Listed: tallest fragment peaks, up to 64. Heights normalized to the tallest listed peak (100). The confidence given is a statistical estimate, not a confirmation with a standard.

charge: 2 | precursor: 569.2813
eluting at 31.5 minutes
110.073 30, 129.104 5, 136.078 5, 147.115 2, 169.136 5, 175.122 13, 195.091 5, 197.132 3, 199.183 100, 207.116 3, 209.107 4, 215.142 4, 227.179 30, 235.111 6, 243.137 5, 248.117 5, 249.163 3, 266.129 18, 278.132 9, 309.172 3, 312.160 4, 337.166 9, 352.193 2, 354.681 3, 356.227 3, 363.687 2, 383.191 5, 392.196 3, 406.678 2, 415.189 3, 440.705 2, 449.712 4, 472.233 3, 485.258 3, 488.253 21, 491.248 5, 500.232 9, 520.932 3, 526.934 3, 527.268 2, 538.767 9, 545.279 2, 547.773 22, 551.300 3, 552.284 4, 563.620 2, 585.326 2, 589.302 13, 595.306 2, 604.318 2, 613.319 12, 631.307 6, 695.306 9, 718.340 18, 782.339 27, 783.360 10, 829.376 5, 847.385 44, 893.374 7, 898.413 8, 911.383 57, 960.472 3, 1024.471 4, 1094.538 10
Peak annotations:
m/z 175.122: y1 +R
m/z 278.132: y2 +C
m/z 491.248: y4 +NV
m/z 695.306: y6 +GM[Oxidation]
m/z 782.339: y7 +S
m/z 911.383: y8 +E
m/z 1024.471: y9 +I
m/z 227.179: b2 +LI
m/z 356.227: b3 +E
m/z 631.307: y6-CH4SO
m/z 718.340: y7-CH4SO
m/z 847.385: y8-CH4SO
m/z 893.374: y8-H2O
m/z 960.472: y9-CH4SO
m/z 199.183: a2
m/z 215.142: int IE-CO
m/z 243.137: int IE
Sequence: LIESGM[Oxidation]NVCR
Probability correct: 99%
Mass error: +14.3 ppm
Backbone bonds with an ion: 7 of 9
Taxon: Carnobacterium divergens

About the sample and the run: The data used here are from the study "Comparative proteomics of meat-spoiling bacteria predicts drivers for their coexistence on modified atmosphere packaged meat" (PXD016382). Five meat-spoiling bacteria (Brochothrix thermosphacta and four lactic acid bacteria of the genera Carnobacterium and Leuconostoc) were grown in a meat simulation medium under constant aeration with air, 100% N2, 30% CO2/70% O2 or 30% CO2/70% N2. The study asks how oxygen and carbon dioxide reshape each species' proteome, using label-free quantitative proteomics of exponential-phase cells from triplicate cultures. Recorded for this sample: material: bacterial cells; medium: meat simulation medium; time: exponential growth phase. Cleavage enzyme: trypsin. The spectra come from Q Exactive HF-X, and fragmentation was by HCD.